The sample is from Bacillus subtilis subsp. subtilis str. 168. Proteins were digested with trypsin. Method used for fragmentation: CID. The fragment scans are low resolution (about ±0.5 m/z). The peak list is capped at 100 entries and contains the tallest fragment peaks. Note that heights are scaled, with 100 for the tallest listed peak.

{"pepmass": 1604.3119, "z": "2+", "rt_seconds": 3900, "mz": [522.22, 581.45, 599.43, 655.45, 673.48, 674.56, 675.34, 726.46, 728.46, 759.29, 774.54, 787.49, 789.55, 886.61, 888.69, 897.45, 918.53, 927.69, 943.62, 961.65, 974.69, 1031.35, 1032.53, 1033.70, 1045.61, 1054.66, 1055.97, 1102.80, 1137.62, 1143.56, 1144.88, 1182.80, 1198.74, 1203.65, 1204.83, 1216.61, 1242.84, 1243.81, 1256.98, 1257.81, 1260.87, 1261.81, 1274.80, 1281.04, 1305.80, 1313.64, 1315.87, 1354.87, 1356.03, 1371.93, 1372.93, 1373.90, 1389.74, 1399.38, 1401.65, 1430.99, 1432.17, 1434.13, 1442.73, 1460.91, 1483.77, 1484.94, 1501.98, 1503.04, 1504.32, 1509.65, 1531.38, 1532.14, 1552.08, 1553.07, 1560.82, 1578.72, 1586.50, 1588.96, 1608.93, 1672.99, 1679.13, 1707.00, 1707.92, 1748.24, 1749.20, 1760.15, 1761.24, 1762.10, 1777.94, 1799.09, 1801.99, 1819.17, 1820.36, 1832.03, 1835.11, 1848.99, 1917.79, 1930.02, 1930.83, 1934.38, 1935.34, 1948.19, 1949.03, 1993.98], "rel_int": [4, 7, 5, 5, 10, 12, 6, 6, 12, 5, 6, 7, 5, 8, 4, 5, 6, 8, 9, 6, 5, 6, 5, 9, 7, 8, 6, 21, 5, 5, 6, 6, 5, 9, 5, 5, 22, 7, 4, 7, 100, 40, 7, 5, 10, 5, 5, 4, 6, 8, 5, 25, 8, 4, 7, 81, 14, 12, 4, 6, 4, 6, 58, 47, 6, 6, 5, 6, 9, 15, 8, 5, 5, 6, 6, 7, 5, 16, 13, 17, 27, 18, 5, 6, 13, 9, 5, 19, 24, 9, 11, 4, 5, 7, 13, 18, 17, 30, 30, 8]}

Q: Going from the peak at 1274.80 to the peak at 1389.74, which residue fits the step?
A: The gap comes to 114.94. The residue that fits is aspartate (D), residue mass 115.03.

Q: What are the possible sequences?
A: EIVEQFGDDQLDAFVAGIGTGGTITGAGEVLK, 0.99

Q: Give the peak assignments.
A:
673.48: y7
774.54: y8
1102.80: y12
1260.87: y14
1373.90: y15
1430.99: y16
1501.98: y17
1748.24: y19
1819.17: y20
1934.38: y21
1434.13: y29++
918.53: b8
1033.70: b9
1274.80: b11
1389.74: b12
1460.91: b13
1707.00: b15
1777.94: b16
1835.11: b17
1948.19: b18
1242.84: y14-H2O
1484.94: y17-NH3
581.45: b5-H2O
728.46: b6-H2O
1257.81: b11-NH3
1371.93: b12-H2O
1442.73: b13-H2O
1760.15: b16-H2O
1930.02: b18-H2O
1261.81: y14 isotope
1372.93: b12-H2O isotope
1432.17: y16 isotope
1503.04: y17 isotope
1707.92: b15 isotope
1761.24: b16-H2O isotope
1820.36: y20 isotope
1935.34: y21 isotope
1949.03: b18 isotope

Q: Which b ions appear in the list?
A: b8, b9, b11, b12, b13, b15, b16, b17 and b18.

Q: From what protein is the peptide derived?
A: Cysteine synthase (cysK, P37887), residues 161 to 192.